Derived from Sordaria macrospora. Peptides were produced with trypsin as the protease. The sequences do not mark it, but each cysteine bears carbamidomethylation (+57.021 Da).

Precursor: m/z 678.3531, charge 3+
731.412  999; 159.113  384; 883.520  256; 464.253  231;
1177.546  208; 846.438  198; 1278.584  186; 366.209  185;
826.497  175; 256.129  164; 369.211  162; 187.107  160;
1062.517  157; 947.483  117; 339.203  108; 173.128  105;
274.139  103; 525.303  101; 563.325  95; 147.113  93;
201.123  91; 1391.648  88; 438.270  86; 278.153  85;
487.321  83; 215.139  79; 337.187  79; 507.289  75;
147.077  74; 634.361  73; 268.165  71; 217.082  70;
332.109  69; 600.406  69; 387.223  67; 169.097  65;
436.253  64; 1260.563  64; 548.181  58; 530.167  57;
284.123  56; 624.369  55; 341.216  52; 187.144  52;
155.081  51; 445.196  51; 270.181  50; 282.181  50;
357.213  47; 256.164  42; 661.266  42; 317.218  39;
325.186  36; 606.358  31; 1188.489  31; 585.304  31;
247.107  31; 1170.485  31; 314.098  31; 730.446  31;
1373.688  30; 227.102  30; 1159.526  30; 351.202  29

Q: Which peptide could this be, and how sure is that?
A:
- SVSIVGVLTDDTDPAVSVMK - secure, 99%

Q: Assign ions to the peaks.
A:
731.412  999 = y7; 159.113  384 = a2; 883.520  256 = unknown; 464.253  231 = y4;
1177.546  208 = y11; 846.438  198 = y8; 1278.584  186 = y12; 366.209  185 = y7²⁺;
826.497  175 = unknown; 256.129  164 = b3-H2O; 369.211  162 = b4-H2O; 187.107  160 = b2;
1062.517  157 = y10; 947.483  117 = y9; 339.203  108 = unknown; 173.128  105 = int(SI-CO);
274.139  103 = b3; 525.303  101 = b6-H2O; 563.325  95 = y5; 147.113  93 = y1;
201.123  91 = int(SI); 1391.648  88 = unknown; 438.270  86 = unknown; 278.153  85 = y2;
487.321  83 = unknown; 215.139  79 = int(LT); 337.187  79 = unknown; 507.289  75 = unknown;
147.077  74 = unknown; 634.361  73 = y6; 268.165  71 = int(PAV); 217.082  70 = int(TD);
332.109  69 = int(TDD); 600.406  69 = unknown; 387.223  67 = b4; 169.097  65 = b2-H2O;
436.253  64 = unknown; 1260.563  64 = y12-H2O; 548.181  58 = unknown; 530.167  57 = unknown;
284.123  56 = int(DPA); 624.369  55 = b7-H2O; 341.216  52 = unknown; 187.144  52 = int(LT-CO);
155.081  51 = unknown; 445.196  51 = int(LTDD); 270.181  50 = int(IVG); 282.181  50 = unknown;
357.213  47 = int(SIVG); 256.164  42 = int(VGV); 661.266  42 = unknown; 317.218  39 = unknown;
325.186  36 = unknown; 606.358  31 = unknown; 1188.489  31 = unknown; 585.304  31 = int(PAVSVM);
247.107  31 = unknown; 1170.485  31 = unknown; 314.098  31 = int(TDD-H2O); 730.446  31 = unknown;
1373.688  30 = unknown; 227.102  30 = unknown; 1159.526  30 = y11-H2O; 351.202  29 = unknown
Probable co-eluting peptide: YTVSLIEGDGIGPEIAVAVK, 3+, precursor 677.71. Ions: 317.22 -> y3, 487.32 -> y5, 600.41 -> y6, 826.50 -> y8, 883.52 -> y9